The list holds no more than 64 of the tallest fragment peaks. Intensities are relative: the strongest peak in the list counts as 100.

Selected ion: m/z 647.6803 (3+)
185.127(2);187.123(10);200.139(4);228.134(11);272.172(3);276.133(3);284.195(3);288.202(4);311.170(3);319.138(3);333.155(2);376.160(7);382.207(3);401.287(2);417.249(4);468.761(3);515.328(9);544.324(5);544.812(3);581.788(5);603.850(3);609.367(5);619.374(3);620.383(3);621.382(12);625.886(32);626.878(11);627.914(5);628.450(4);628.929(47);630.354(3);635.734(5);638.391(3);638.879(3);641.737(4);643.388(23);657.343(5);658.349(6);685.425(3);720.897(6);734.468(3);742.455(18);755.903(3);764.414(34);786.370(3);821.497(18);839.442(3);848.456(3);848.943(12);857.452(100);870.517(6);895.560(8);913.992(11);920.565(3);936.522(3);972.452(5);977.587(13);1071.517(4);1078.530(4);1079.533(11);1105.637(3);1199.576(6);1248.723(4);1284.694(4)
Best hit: (carb)-AIWSRPESTQVQNILR (prob. 99%)
Elemental formula: C84H137N27O26
Explained intensity: 48%
Backbone bonds with an ion: 11 of 15
From protein: Geranylgeranyl pyrophosphate synthase (GGPS1, O95749)
Residues: 220-235
Taxon: Homo sapiens
Precursor neutral mass: 1940.019 Da
Fragment annotation:
857.452 → y14++
764.414 → y13++
643.388 → y5+
742.455 → y6+
848.943 → y14-NH3++
913.992 → y15++
228.134 → b2+
515.328 → y4+
1199.576 → b10+
870.517 → y7+
720.897 → y12++
657.343 → b5+
200.139 → a2+
288.202 → y2+
1284.694 → y11+
1071.517 → b9+
755.903 → y13-NH3++
848.456 → y14-H2O++
401.287 → y3+

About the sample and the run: Origin (species): Homo sapiens. Dissociation method: HCD.